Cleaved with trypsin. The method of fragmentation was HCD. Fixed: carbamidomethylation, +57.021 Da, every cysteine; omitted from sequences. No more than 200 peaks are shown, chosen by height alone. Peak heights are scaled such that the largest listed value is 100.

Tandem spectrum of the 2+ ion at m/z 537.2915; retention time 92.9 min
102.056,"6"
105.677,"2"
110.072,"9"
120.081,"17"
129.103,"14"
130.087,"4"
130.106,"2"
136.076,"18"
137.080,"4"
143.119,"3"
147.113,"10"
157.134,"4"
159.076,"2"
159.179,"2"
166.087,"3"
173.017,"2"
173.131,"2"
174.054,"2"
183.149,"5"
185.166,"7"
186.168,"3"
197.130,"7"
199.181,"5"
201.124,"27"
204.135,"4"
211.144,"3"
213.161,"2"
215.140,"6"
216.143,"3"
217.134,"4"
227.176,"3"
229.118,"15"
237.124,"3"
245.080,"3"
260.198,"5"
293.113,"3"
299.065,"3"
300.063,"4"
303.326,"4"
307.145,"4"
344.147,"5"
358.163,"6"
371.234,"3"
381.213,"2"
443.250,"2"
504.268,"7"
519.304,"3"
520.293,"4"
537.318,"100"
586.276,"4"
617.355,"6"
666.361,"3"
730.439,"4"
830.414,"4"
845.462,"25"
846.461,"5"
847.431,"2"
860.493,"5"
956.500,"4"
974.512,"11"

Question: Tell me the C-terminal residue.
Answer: It is lysine (K).

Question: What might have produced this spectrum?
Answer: VEDLLDEIK (confidence 0.99)

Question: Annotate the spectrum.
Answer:
- imm(E), 102.06
- y1-H2O, 129.10
- y1-NH3, 130.09
- y1-H2O+i, 130.11
- y1, 147.11
- a2, 201.12
- b2, 229.12
- y2, 260.20
- b3, 344.15
- int EDL, 358.16
- y3-H2O, 371.23
- y4, 504.27
- y5, 617.36
- y6, 730.44
- y7, 845.46
- y7+i, 846.46
- y8-H2O, 956.50
- y8, 974.51

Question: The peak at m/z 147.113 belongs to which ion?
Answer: Ion y1 is the peak at m/z 147.113: the last residue (K), charge 1+.

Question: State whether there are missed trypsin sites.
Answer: The peptide contains none.

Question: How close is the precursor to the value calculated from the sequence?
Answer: We calculate m/z 537.2899, so the error is +3.0 ppm.